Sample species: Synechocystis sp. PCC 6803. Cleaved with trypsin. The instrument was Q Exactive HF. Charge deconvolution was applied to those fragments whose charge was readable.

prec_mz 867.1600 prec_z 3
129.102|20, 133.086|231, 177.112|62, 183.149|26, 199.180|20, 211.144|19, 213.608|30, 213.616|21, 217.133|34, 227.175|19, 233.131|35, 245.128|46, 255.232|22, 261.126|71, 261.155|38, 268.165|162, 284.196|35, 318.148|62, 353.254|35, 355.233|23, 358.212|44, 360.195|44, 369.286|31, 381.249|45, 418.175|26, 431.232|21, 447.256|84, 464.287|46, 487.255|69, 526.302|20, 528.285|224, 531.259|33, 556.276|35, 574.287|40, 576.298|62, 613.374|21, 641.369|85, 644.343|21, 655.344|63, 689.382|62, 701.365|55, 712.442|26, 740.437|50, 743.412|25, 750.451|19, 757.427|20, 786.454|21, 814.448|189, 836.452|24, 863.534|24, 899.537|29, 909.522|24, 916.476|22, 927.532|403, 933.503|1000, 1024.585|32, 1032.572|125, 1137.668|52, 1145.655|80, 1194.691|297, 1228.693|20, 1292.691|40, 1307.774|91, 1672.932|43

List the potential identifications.
LLGIAGM(ox)AAIPLGLM(ox)LVPFIESVNK (0.99)

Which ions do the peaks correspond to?
261.155: y2
447.256: y4
576.298: y5
689.382: y6
836.452: y7
933.503: y8
1032.572: y9
1145.655: y10
1292.691: y11
1672.932: y15
227.175: b2
284.196: b3
743.412: b8
814.448: b9
927.532: b10
1024.585: b11
1137.668: b12
1194.691: b13
1307.774: b14
129.102: y1-H2O
916.476: y8-NH3
1228.693: y11-CH4SO
750.451: b9-CH4SO
863.534: b10-CH4SO
909.522: b10-H2O
199.180: a2
786.454: a9
899.537: a10
183.149: IP-CO internal
211.144: IP internal
217.133: PF-CO internal
233.131: LM(ox)-CO internal
245.128: PF internal
261.126: LM(ox) internal
268.165: PLG internal
318.148: GLM(ox) internal
355.233: LGIA internal
358.212: PFI internal
360.195: M(ox)LV internal
381.249: IPLG internal
431.232: LGLM(ox) internal
487.255: PFIE internal
528.285: PLGLM(ox) internal
574.287: PFIES internal
641.369: PLGLM(ox)L internal

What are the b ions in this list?
b2, b3, b8, b9, b10, b11, b12, b13 and b14.

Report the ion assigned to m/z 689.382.
m/z 689.382 is y6: the last 6 residues (IESVNK), charge 1+.

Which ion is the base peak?
m/z 933.503 is due to y8, that is, the last 8 residues (PFIESVNK), charge 1+.

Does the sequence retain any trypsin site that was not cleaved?
None present.